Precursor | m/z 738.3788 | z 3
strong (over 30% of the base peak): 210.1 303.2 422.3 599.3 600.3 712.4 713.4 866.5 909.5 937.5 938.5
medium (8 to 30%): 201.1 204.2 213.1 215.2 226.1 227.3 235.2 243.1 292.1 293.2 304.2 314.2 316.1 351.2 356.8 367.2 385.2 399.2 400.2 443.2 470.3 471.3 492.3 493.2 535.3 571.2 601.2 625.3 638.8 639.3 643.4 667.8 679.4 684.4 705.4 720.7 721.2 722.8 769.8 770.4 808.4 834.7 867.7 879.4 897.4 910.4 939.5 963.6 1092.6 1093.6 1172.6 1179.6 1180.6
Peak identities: 204.2 [y2+], 351.2 [y3+], 422.3 [y4+], 535.3 [y5+], 705.4 [y7+], 963.6 [y9+], 1092.6 [y10+], 1179.6 [y11+], 638.8 [y12++], 808.4 [y16++], 470.3 [b4+], 599.3 [b5+], 712.4 [b6+], 356.8 [b6++], 866.5 [b8+], 937.5 [b9+], 684.4 [a6+], 909.5 [a9+], 600.3 [b5+ isotope], 713.4 [b6+ isotope], 867.7 [b8+ isotope], 938.5 [b9+ isotope], 1093.6 [y10+ isotope], 1180.6 [y11+ isotope]
Ranked matches:
  RQANELPGAPSQ(deam)EEAVIAFGK 95%
Error: +1.0 ppm
Explained intensity: 46%
Backbone bonds with an ion: 13 of 20
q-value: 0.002
Precursor neutral mass: 2212.115 Da

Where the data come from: The proteins were cleaved with trypsin. Frag. method: HCD. Fragment tolerance: 0.5 m/z.